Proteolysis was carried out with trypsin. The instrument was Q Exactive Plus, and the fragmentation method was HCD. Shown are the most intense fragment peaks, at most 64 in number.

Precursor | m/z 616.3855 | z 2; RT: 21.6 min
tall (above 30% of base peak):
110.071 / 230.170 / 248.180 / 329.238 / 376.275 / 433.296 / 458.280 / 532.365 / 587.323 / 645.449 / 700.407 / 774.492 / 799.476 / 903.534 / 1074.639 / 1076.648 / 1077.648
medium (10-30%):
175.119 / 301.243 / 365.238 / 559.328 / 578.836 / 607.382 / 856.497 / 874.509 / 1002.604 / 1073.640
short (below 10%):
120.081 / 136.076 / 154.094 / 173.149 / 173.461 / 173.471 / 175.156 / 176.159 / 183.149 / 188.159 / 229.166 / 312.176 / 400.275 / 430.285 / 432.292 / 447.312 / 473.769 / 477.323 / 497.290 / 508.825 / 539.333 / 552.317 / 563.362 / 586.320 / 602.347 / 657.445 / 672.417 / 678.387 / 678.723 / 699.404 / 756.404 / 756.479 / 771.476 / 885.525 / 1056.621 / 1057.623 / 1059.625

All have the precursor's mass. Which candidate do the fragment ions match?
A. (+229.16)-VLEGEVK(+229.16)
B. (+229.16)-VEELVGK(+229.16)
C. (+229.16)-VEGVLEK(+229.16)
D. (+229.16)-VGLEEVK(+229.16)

B, namely (+229.16)-VEELVGK(+229.16). A count of matched b and y ions gives 4 for A, 12 for B, 6 for C and 4 for D.

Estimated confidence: 0.99
Peak assignments: 376.275 is y1; 433.296 is y2; 532.365 is y3; 645.449 is y4; 774.492 is y5; 903.534 is y6; 329.238 is b1; 458.280 is b2; 587.323 is b3; 700.407 is b4; 799.476 is b5; 856.497 is b6; 756.479 is y5-H2O; 885.525 is y6-H2O; 301.243 is a1; 430.285 is a2; 559.328 is a3; 672.417 is a4; 771.476 is a5; 607.382 is precursor-H2O 2+; 230.170 is whole tag